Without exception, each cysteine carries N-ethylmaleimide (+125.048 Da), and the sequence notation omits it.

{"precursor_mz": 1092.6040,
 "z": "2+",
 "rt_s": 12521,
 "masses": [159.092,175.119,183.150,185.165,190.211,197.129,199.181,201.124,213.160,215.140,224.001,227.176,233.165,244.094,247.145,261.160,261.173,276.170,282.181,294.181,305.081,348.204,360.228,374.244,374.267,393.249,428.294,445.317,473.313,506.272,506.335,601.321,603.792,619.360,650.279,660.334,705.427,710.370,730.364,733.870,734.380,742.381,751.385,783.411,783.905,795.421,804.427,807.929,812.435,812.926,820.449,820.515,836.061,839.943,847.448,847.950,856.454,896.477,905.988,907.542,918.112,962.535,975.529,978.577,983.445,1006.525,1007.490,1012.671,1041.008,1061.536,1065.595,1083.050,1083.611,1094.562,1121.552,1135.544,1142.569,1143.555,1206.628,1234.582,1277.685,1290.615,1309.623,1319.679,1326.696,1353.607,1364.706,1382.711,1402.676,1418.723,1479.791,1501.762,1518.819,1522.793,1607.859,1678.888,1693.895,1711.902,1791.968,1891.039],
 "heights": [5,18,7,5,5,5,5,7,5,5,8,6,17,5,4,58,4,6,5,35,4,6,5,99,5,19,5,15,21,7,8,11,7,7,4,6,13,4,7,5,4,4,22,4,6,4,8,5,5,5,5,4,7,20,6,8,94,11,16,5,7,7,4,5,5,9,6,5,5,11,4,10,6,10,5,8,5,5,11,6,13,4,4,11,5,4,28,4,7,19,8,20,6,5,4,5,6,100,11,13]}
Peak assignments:
  294.181 y2+
  393.249 y3+
  506.335 y4+
  705.427 y6+
  820.449 y7+
  1006.525 y9+
  1206.628 y11+
  1277.685 y12+
  1364.706 y13+
  1501.762 y14+
  751.385 y14++
  807.929 y15++
  1711.902 y16+
  856.454 y16++
  905.988 y17++
  962.535 y18++
  261.160 b2+
  374.244 b3+
  473.313 b4+
  820.515 b7+
  907.542 b8+
  978.577 b9+
  1479.791 b14+
  1607.859 b15+
  804.427 b15++
  1678.888 b16+
  839.943 b16++
  1791.968 b17+
  896.477 b17++
  1891.039 b18+
  276.170 y2-H2O+
  742.381 y14-H2O++
  1693.895 y16-H2O+
  847.448 y16-H2O++
  847.950 y16-NH3++
  795.421 b15-H2O++
  233.165 a2+
  445.317 a4+
  1083.611 precursor-H2O++
  185.165 int. LV-CO
  197.129 int. VP
  199.181 int. IL-CO
  201.124 int. LS
  213.160 int. LV
  227.176 int. IL
  244.094 int. DQ
  247.145 int. VF
  348.204 int. PLH
  360.228 int. LVF
  506.272 int. PLHSA
  619.360 int. PLHSAL
Top candidate: FILVPLHSALSGEDQALVFK [99%]
Monoisotopic mass: 2183.1990 Da; Matched intensity: 72%; Bond coverage: 15 of 19; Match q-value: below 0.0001; Source protein: Putative ATP-dependent RNA helicase DHX57 (Dmel\CG1582, Q9VZ55); Protein's organism: Drosophila melanogaster; Measured neutral mass: 2183.193 Da; Order taken from the database: F1-I2, L10-S11, G12-E13, F19-K20

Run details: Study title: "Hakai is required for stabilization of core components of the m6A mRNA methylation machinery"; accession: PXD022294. Species sampled: Drosophila melanogaster. The digesting enzyme was trypsin. Acquisition details: instrument Q Exactive Plus, fragmentation HCD.